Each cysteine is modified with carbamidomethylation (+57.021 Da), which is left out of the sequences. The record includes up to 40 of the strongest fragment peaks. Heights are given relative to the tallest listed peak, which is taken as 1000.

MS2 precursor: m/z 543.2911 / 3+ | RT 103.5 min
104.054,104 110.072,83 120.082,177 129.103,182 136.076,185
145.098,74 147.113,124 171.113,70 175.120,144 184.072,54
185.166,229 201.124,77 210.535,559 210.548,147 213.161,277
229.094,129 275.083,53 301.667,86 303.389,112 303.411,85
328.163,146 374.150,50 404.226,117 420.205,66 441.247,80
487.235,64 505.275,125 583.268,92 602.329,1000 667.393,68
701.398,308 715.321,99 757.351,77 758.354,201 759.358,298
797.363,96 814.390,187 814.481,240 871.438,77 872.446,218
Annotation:
175.120	y1+ +R
404.226	y4+ +AAS
505.275	y5+ +T
602.329	y6+ +P
301.667	y6++
701.398	y7+ +V
814.481	y8+ +I
229.094	b2+ +NN
328.163	b3+ +V
441.247	b4+ +L
715.321	b6+ +CN
814.390	b7+ +V
583.268	b5-H2O+
797.363	b7-NH3+
185.166	internal VL-CO
213.161	internal VL
275.083	internal CN
374.150	internal CNV
487.235	internal NVLC
Best hit: NNVLCNVIVPTAASR
How sure: 99%
PTMs: only the fixed ones
Precursor error: +0.2 ppm
Share of listed intensity explained: 54%
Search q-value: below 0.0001
Residues the ladder does not order: C5-N6, A12-S14

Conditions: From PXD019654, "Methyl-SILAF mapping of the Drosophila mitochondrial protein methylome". Organism of origin: Drosophila melanogaster. Digestion was done with trypsin. Frag. method: HCD.